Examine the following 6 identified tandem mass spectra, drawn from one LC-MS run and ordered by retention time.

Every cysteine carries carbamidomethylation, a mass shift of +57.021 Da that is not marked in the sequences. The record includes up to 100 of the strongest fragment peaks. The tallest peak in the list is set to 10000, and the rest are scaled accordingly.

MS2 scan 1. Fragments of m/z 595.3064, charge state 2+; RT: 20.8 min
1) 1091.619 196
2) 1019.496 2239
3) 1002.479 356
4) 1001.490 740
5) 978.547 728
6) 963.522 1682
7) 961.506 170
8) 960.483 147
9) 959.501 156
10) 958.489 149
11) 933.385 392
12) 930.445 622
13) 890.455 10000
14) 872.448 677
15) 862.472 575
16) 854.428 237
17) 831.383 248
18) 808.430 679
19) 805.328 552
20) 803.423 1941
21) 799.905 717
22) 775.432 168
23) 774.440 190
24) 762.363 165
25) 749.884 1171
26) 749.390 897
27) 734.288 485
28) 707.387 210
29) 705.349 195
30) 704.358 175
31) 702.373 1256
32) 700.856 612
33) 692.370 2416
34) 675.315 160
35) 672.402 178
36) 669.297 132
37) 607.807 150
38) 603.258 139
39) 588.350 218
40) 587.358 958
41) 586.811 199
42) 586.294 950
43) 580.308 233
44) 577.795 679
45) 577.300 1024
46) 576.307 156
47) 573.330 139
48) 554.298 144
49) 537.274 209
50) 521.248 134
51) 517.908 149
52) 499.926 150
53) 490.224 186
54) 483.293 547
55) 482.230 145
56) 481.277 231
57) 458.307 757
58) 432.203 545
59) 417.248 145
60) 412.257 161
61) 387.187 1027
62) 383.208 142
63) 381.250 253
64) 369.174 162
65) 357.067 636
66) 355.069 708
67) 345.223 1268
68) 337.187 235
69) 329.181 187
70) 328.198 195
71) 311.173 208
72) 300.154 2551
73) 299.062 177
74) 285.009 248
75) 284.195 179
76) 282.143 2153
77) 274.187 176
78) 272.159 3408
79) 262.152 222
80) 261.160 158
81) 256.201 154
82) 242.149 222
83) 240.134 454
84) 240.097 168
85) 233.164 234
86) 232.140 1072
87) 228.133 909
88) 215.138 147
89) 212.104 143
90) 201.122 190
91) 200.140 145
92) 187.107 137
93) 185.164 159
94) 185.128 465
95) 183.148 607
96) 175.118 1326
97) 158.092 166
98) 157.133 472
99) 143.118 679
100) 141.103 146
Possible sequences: {"(ac)-KESTDEILGR": "high, 98%"}
Precursor error: -0.3 ppm
Share of listed intensity explained: 53%
Peaks accounted for:
- 143.118: a1+
- 158.092: y1-NH3+
- 175.118: y1+
- 232.140: y2+
- 272.159: a2+
- 282.143: b2-H2O+
- 284.195: internal ILG
- 300.154: b2+
- 328.198: y3-NH3+
- 345.223: y3+
- 369.174: b3-H2O+
- 387.187: b3+
- 458.307: y4+
- 586.294: p-H2O++
- 603.258: b5+
- 702.373: y6+
- 803.423: y7+
- 872.448: y8-H2O+
- 890.455: y8+
- 1001.490: y9-H2O+
- 1002.479: y9-NH3+
- 1019.496: y9+

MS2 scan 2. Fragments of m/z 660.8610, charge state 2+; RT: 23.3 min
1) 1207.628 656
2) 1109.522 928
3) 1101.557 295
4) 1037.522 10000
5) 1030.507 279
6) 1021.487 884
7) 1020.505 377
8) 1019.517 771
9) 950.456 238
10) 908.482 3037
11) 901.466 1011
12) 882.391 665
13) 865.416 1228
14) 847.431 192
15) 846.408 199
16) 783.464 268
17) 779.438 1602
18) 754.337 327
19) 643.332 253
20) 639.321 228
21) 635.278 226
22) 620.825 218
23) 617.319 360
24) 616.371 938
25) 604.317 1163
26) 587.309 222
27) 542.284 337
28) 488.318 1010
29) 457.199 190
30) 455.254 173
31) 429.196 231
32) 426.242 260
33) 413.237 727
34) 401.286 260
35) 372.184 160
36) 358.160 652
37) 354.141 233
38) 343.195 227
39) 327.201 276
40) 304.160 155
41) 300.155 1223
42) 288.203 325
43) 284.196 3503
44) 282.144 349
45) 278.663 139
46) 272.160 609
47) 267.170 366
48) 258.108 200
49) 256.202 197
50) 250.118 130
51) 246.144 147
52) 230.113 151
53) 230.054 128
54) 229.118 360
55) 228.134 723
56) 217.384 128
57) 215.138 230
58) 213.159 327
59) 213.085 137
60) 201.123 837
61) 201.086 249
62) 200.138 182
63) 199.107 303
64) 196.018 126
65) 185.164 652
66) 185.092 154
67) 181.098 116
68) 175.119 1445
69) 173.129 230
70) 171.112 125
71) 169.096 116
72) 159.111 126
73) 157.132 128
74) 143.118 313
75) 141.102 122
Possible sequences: {"LK(ac)EEYQSLIR": "fairly high, 85%", "(ac)-LKEEYQSLIR": "very low, 15%"}
Precursor error: -0.8 ppm
Share of listed intensity explained: 66%
Peaks accounted for for the leading candidate:
- 143.118: imm K(ac)
- 173.129: internal SL-CO
- 175.119: y1+
- 201.123: internal SL
- 256.202: a2+
- 267.170: b2-NH3+
- 272.160: internal K(ac)E-CO
- 282.144: internal K(ac)E-H2O
- 284.196: b2+
- 288.203: y2+
- 300.155: internal K(ac)E
- 401.286: y3+
- 413.237: b3+
- 429.196: internal K(ac)EE
- 488.318: y4+
- 542.284: b4+
- 604.317: y9++
- 616.371: y5+
- 779.438: y6+
- 908.482: y7+
- 1019.517: y8-H2O+
- 1020.505: y8-NH3+
- 1037.522: y8+
- 1207.628: y9+

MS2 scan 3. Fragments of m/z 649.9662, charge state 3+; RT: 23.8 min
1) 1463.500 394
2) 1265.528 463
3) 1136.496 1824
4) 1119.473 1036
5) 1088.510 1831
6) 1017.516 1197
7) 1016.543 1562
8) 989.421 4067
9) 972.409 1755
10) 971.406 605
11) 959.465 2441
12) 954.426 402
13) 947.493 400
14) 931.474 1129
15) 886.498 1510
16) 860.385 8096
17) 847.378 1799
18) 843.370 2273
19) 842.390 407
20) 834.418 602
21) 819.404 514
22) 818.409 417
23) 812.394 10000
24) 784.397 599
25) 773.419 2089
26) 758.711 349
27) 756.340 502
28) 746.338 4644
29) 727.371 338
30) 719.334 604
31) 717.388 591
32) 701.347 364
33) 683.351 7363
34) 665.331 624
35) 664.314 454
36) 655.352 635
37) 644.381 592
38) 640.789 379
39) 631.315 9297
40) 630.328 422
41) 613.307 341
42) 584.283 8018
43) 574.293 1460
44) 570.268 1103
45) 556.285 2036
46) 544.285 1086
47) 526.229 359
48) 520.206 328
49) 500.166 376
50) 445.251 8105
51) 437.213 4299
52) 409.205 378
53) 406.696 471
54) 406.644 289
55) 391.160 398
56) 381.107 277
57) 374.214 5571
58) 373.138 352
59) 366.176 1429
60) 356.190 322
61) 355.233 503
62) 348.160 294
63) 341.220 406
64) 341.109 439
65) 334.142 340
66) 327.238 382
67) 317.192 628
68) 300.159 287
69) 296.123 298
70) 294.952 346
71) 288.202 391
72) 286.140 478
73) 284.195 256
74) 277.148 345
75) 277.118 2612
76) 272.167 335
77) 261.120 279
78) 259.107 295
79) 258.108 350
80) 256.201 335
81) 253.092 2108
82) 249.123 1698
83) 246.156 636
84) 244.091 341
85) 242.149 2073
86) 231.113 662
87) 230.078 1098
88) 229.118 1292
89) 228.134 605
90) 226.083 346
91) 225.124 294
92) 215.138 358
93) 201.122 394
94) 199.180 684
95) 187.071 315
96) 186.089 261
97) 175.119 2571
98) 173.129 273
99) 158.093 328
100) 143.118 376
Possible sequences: {"HDIAFVEFENDGQ(deam)AGAAR": "high, 99%"}
Precursor error: +0.5 ppm
Share of listed intensity explained: 77%
Peaks accounted for:
- 158.093: y1-NH3+
- 175.119: y1+
- 187.071: internal GQ(deam)
- 201.122: internal DI-CO
- 226.083: internal EN-H2O
- 229.118: internal DI
- 230.078: internal ND
- 244.091: internal EN
- 246.156: y2+
- 249.123: internal EF-CO
- 253.092: b2+
- 258.108: internal GQ(deam)A
- 259.107: internal EF-H2O
- 277.118: internal EF
- 317.192: y3+
- 366.176: b3+
- 373.138: internal DGQ(deam)A
- 374.214: y4+
- 391.160: internal FEN
- 406.696: b7++
- 437.213: b4+
- 445.251: y5+
- 520.206: internal EFEN
- 556.285: a5+
- 574.293: y6+
- 584.283: b5+
- 631.315: y7+
- 655.352: a6+
- 665.331: b6-H2O+
- 683.351: b6+
- 746.338: y8+
- 756.340: y14++
- 784.397: a7+
- 812.394: b7+
- 843.370: y9-NH3+
- 860.385: y9+
- 959.465: b8+
- 971.406: y10-H2O+
- 972.409: y10-NH3+
- 989.421: y10+
- 1088.510: b9+
- 1119.473: y11-NH3+
- 1136.496: y11+
- 1265.528: y12+

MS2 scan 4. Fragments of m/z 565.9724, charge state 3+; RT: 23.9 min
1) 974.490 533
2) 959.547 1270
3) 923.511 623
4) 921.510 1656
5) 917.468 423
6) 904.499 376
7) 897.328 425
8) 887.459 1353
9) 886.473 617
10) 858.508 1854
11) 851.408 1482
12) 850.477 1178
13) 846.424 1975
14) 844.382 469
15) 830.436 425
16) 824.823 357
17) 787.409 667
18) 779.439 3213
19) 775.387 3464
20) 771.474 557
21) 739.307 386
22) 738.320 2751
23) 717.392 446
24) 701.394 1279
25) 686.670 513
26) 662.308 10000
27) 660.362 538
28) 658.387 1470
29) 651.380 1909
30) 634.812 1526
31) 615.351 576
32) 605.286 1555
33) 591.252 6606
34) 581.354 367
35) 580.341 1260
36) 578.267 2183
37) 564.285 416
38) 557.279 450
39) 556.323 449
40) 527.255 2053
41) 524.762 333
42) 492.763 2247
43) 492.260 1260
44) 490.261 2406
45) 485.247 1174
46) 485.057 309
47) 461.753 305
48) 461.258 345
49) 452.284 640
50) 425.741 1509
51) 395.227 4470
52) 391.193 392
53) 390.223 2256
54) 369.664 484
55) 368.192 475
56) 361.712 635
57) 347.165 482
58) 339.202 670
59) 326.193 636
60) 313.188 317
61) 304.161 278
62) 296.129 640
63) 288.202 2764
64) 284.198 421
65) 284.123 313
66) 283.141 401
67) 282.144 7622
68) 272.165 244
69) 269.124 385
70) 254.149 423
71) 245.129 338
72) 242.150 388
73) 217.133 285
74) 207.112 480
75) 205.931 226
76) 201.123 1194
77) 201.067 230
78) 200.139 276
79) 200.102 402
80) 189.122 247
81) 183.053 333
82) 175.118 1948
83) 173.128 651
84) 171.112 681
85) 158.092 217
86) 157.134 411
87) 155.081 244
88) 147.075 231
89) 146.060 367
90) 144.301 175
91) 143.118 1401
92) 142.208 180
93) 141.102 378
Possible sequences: {"(ac)-PAKLQAAGAALGDVSER": "high, 99%"}
Precursor error: +0.1 ppm
Share of listed intensity explained: 38%
Peaks accounted for:
- 158.092: y1-NH3+
- 175.118: y1+
- 200.102: internal AAG
- 242.150: internal ALG
- 304.161: y2+
- 313.188: internal LQA
- 326.193: b6++
- 339.202: b3+
- 361.712: b7++
- 390.223: b8++
- 391.193: y3+
- 425.741: b9++
- 452.284: b4+
- 461.258: b10++
- 490.261: y4+
- 580.341: b5+
- 605.286: y5+
- 651.380: b6+
- 662.308: y6+
- 775.387: y7+
- 779.439: b8+
- 846.424: y8+
- 850.477: b9+
- 917.468: y9+
- 921.510: b10+
- 974.490: y10+

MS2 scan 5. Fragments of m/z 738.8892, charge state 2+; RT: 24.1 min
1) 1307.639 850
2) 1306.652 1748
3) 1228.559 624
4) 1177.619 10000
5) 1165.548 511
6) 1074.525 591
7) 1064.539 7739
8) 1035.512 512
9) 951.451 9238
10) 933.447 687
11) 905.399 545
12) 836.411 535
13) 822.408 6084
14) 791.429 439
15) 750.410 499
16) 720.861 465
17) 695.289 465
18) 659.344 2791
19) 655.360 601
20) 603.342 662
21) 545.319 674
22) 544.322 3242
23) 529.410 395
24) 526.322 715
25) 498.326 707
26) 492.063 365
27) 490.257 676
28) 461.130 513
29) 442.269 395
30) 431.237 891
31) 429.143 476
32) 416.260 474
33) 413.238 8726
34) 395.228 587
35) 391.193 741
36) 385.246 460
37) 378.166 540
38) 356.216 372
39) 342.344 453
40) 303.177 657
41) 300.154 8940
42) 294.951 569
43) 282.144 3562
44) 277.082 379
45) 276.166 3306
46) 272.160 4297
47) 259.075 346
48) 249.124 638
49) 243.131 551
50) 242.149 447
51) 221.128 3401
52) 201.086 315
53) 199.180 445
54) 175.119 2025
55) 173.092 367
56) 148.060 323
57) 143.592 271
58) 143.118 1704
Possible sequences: {"(ac)-KELLEYDLQQR": "high, 98%"}
Precursor error: +1.2 ppm
Share of listed intensity explained: 77%
Peaks accounted for:
- 143.118: a1+
- 175.119: y1+
- 242.149: internal LQ
- 243.131: internal EL
- 272.160: a2+
- 282.144: b2-H2O+
- 300.154: b2+
- 303.177: y2+
- 356.216: internal ELL
- 385.246: a3+
- 395.228: b3-H2O+
- 413.238: b3+
- 431.237: y3+
- 498.326: a4+
- 526.322: b4+
- 544.322: y4+
- 655.360: b5+
- 659.344: y5+
- 822.408: y6+
- 933.447: b7+
- 951.451: y7+
- 1064.539: y8+
- 1177.619: y9+
- 1306.652: y10+

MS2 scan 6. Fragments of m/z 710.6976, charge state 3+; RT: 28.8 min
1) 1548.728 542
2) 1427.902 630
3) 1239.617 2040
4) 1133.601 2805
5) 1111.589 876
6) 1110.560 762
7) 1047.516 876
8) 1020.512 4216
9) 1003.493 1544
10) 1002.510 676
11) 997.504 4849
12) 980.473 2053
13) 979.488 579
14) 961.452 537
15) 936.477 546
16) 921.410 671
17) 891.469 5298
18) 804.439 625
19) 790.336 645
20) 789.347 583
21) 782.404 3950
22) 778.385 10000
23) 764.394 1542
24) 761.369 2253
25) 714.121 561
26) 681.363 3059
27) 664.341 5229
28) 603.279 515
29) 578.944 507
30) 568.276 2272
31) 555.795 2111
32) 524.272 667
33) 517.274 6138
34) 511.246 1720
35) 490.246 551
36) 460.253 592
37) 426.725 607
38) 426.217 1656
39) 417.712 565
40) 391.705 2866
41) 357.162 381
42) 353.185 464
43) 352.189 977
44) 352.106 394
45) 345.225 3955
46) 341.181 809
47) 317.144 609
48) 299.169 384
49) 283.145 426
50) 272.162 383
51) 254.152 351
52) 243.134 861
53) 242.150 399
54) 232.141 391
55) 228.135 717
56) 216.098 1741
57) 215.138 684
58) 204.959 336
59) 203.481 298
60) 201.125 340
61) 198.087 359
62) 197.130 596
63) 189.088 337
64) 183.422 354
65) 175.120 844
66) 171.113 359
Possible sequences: {"(ac)-KPANDITSQLEINFGDLGR": "high, 99%"}
Precursor error: -2.0 ppm
Share of listed intensity explained: 80%
Peaks accounted for:
- 171.113: b1+
- 175.120: y1+
- 189.088: internal TS
- 197.130: internal IT-H2O
- 198.087: internal SQ-H2O
- 215.138: internal IT
- 216.098: internal SQ
- 228.135: internal IN
- 232.141: y2+
- 242.150: internal QL
- 243.134: internal LE
- 317.144: internal TSQ
- 341.181: b6++
- 345.225: y3+
- 391.705: b7++
- 426.217: b8-H2O++
- 460.253: y4+
- 490.246: b9-H2O++
- 517.274: y5+
- 555.795: b10++
- 568.276: b5+
- 664.341: y6+
- 681.363: b6+
- 761.369: y7-NH3+
- 764.394: b7-H2O+
- 778.385: y7+
- 782.404: b7+
- 891.469: y8+
- 979.488: b9-H2O+
- 997.504: b9+
- 1002.510: y9-H2O+
- 1003.493: y9-NH3+
- 1020.512: y9+
- 1133.601: y10+
- 1239.617: b11+

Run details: The origin of the sample is Homo sapiens. Sample conditions: run type: fraction series; strain: Jurkat; material: cell lysate; extract: ubiquitinated peptides (COFRADIC enrichment); method: Q Exactive. The sample was digested using trypsin. Fragmentation: HCD.